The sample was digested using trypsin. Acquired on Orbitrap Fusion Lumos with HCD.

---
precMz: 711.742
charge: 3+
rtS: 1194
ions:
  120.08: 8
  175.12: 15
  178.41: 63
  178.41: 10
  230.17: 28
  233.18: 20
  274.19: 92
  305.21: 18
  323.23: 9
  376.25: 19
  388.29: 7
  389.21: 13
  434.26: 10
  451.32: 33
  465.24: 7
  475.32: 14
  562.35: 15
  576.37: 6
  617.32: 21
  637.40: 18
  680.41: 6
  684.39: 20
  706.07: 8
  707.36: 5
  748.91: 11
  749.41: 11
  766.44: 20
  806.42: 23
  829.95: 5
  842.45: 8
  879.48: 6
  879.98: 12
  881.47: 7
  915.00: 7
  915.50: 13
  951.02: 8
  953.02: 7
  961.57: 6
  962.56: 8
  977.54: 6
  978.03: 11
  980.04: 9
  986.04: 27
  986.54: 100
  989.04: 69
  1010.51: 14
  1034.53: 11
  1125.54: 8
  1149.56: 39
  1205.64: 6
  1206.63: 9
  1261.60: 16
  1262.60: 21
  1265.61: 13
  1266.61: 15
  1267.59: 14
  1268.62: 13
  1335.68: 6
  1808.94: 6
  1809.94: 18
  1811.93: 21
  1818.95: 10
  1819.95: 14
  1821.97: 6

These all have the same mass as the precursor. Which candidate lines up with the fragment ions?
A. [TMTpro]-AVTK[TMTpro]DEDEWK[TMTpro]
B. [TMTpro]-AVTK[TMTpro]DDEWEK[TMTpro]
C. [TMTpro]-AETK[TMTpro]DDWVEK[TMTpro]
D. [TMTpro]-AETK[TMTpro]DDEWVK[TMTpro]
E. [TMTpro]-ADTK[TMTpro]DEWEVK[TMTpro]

It is A, [TMTpro]-AVTK[TMTpro]DEDEWK[TMTpro].

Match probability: 0.99
Matched peaks: 451.32 is y1, 684.39 is b7++, 766.44 is y3, 376.25 is b1, 637.40 is y2, 305.21 is tag ion, 562.35 is b5++, 475.32 is b2, 1010.51 is y5, 879.98 is y9++ iso1, 749.41 is y3-NH3, 748.91 is b8++, 1125.54 is y6, 706.07 is precursor-NH3+++, 881.47 is y4, 576.37 is b3, 879.48 is y9++, 829.95 is y8++